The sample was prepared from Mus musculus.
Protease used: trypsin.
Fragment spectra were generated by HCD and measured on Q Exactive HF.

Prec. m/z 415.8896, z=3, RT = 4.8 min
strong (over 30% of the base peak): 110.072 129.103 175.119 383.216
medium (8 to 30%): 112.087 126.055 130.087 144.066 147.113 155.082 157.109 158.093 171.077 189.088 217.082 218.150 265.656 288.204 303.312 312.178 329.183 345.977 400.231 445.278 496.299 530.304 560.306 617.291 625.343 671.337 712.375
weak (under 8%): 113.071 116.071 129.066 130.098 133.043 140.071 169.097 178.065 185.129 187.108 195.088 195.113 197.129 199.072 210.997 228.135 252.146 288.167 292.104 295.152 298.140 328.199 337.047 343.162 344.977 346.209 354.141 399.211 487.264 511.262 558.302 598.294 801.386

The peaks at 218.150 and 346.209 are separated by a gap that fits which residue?
The interval measures 128.059 and matches glutamine (Q), residue mass 128.059.

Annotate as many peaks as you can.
{"Imm-R-NH3": 112.087, "y1-H2O": 129.103, "y1-NH3": 130.087, "y1": 147.113, "y2": 218.150, "y3-H2O": 328.199, "y3-NH3": 329.183, "y3": 346.209, "b3": 400.231, "y4": 445.278, "b4": 487.264, "a5": 530.304, "b5": 558.302, "y5": 560.306, "y6-NH3": 671.337, "b7": 801.386}

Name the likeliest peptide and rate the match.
{"RKDSAQDVQAK": "very high, 99%"}